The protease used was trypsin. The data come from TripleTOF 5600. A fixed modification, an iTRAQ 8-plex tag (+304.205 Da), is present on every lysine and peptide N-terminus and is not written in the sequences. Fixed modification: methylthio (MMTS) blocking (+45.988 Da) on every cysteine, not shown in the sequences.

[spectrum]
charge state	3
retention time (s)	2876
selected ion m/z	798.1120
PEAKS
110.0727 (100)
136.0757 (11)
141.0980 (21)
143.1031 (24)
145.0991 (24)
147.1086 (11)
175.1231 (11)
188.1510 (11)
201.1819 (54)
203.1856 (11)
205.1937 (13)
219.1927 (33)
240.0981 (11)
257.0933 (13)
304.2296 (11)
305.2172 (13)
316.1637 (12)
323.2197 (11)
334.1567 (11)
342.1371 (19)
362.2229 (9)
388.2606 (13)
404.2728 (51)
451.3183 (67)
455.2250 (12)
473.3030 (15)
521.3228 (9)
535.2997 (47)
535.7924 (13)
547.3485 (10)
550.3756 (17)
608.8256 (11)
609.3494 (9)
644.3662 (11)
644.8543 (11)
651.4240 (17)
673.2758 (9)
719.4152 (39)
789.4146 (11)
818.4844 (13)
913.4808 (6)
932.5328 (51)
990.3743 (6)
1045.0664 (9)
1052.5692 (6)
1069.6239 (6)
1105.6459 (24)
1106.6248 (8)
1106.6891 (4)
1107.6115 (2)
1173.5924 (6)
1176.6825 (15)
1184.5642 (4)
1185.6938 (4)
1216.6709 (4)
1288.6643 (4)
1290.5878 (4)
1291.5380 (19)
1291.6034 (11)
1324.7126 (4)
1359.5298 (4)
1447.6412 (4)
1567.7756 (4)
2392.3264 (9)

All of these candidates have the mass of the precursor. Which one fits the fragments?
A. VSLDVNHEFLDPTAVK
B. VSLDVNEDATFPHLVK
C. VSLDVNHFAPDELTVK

Result: C, VSLDVNHFAPDELTVK. Matched ions (b and y): 6 for A, 5 for B and 12 for C.

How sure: 0.99
Fragment annotation: 451.32 (y1), 550.38 (y2), 651.42 (y3), 1105.65 (y7), 1176.68 (y8), 719.42 (b4), 818.48 (b5), 932.53 (b6), 535.30 (b7 2+), 1216.67 (b8), 608.83 (b8 2+), 644.37 (b9 2+), 473.30 (b2-H2O), 1052.57 (b7-NH3), 913.48 (b14-NH3 2+), 2392.33 (precursor), 316.16 (internal FAP), 110.07 (Imm-H)